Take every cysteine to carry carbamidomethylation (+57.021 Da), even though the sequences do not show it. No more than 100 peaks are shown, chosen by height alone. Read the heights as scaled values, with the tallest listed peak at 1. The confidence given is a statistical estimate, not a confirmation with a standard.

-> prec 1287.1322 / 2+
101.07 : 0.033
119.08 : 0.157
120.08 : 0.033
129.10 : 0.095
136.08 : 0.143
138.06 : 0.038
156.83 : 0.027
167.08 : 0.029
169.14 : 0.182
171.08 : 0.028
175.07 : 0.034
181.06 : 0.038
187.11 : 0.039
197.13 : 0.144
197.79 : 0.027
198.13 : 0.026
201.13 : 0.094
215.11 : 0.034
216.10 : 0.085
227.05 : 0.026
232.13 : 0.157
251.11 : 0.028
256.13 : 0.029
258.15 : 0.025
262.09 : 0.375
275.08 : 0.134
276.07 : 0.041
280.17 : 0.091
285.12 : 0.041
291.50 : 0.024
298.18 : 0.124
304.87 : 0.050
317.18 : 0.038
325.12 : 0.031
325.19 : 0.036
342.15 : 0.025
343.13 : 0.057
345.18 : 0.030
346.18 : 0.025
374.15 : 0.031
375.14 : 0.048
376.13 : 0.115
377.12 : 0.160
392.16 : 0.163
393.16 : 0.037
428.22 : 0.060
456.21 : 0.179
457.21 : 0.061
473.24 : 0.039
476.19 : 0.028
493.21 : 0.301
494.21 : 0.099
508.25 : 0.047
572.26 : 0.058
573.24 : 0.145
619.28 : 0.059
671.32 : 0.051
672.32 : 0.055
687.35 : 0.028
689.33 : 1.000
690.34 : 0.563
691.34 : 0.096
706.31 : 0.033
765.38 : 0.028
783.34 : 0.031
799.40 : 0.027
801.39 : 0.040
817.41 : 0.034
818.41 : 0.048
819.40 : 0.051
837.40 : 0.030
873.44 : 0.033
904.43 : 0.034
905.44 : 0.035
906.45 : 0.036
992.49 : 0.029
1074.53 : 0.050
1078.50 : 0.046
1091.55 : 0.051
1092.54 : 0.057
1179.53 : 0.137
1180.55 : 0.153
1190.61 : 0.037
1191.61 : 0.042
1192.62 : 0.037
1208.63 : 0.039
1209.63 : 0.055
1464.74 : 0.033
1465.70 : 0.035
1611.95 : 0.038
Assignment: QSSGLYSLSSVVSVTSSSQPVTCNV (highly likely, 90%)
Bonds covered: 11 of 24
Fragment assignments: 101.07: a1, 136.08: Y immonium, 169.14: int PV-28, 175.07: int SS, 187.11: int SV, 197.13: int PV, 198.13: int PV iso1, 201.13: int SL, 215.11: y2-17, 216.10: b2, 232.13: y2, 251.11: int YS, 258.15: int SGL, 262.09: int TC, 275.08: int CN, 280.17: int PVT-18, 285.12: b3-18, 298.18: int PVT, 325.19: int QPV, 342.15: b4-18, 343.13: b4-17, 345.18: int SSGL, 374.15: y3-18, 375.14: y3-17, 376.13: int TCN, 392.16: y3, 393.16: y3 iso1, 456.21: b5-17, 457.21: b5-17 iso1, 473.24: b5, 476.19: y4-17, 493.21: y4, 494.21: y4 iso1, 572.26: int PVTCN, 619.28: b6-17, 671.32: y6-18, 672.32: y6-17, 689.33: y6, 690.34: y6 iso1, 691.34: y6 iso2, 706.31: b7-17, 817.41: y7, 818.41: b8-18, 819.40: b8-17, 904.43: y8, 905.44: b9-18, 906.45: b9-18 iso1, 992.49: b10-18, 1078.50: y10, 1091.55: b11-18, 1092.54: b11-17, 1179.53: y11, 1190.61: b12-18, 1191.61: b12-17, 1192.62: b12-17 iso1, 1208.63: b12, 1209.63: b12 iso1

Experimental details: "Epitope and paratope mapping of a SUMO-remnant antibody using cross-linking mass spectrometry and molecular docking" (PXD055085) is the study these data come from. The sample derives from Oryctolagus sp. 'Rabbit_OD'. The sample: material: purified SUMO-remnant antibody; treatment: cross-linked with NQTGG peptide (DSS). Digested with trypsin.